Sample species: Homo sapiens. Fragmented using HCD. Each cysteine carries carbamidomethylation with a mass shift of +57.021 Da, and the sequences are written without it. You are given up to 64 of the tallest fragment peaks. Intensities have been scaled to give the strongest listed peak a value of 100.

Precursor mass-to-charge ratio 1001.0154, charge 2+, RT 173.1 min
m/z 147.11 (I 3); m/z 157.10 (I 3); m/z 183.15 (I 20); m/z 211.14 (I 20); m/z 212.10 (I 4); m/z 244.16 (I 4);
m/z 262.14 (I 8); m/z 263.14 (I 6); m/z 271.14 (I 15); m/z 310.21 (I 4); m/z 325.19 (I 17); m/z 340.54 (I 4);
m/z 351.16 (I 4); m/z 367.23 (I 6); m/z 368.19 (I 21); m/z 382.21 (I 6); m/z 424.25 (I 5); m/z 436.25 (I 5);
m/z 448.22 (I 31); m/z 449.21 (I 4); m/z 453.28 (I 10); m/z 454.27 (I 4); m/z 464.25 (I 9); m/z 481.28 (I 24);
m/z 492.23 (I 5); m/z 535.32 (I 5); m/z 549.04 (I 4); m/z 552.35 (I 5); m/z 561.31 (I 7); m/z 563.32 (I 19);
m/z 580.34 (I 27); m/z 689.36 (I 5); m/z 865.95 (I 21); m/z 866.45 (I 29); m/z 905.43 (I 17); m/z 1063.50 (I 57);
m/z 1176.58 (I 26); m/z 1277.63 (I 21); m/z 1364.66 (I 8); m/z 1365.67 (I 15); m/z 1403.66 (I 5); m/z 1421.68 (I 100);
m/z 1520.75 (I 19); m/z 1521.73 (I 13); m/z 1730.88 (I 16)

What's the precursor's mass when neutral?
Subtract 1.00728 from the m/z and multiply the result by 2: 2000.016 Da.

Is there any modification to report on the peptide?
Negative.

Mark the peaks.
147.11 y1 | 262.14 y2 | 448.22 y3 | 561.31 y4 | 689.36 y5 | 905.43 y7 | 1063.50 y9 | 1176.58 y10 | 1277.63 y11 | 1364.66 y12 | 1421.68 y13 | 1520.75 y14 | 1730.88 y16 | 865.95 y16++ | 157.10 b2 | 271.14 b3 | 368.19 b4 | 481.28 b5 | 580.34 b6 | 351.16 b4-NH3 | 464.25 b5-NH3 | 563.32 b6-NH3 | 453.28 a5 | 183.15 int. PL-CO | 211.14 int. PL | 212.10 int. NP | 310.21 int. PLV | 325.19 int. NPL | 367.23 int. PLVG | 424.25 int. VNPL | 866.45 y16++ iso1

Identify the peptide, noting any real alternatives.
* GVNPLVGSTLGTSEQIWDK (confident)

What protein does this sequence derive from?
Dehydrogenase/reductase SDR family member 2, mitochondrial (DHRS2, Q13268), residues 122 to 140.

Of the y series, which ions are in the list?
y1, y2, y3, y4, y5, y7, y9, y10, y11, y12, y13, y14 and y16.